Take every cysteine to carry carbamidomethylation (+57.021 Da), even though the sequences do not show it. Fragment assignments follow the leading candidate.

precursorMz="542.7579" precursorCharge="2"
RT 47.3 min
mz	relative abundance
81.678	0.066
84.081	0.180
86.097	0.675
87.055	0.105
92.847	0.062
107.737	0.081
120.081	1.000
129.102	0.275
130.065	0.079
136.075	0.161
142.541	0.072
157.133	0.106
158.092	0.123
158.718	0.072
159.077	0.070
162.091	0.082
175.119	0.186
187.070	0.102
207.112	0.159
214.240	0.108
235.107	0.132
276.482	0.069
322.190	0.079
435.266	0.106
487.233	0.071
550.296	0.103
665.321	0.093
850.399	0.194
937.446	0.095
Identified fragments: 175.12 y1+, 322.19 y2+, 435.27 y3+, 550.30 y4+, 665.32 y5+, 850.40 y7+, 937.45 y8+, 235.11 b2+, 158.09 y1-NH3+, 207.11 a2+, 159.08 internal-AD-CO, 187.07 internal-AD, 86.10 immonium L/I, 87.06 immonium N, 120.08 immonium F
First choice: FSNADDIFR
Probability correct: 99%
Other possibilities: none
Formula: C48H69N13O16
Theoretical neutral mass: 1083.4985 Da
Matched intensity: 68%
Backbone bonds with an ion: 7 of 8
Taxon: Aspergillus brasiliensis
Neutral mass: 1083.501 Da
Residues the ladder does not order: N3-A4

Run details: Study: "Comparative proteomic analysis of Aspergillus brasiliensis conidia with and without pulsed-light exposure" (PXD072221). Taxonomy: Aspergillus brasiliensis CBS 101740. Experimental condition: strain: CBS 101740; material: conidia; treatment: pulsed light; dose: 1.24 J/cm2. The protease used was trypsin. Instrument of acquisition: Q Exactive HF.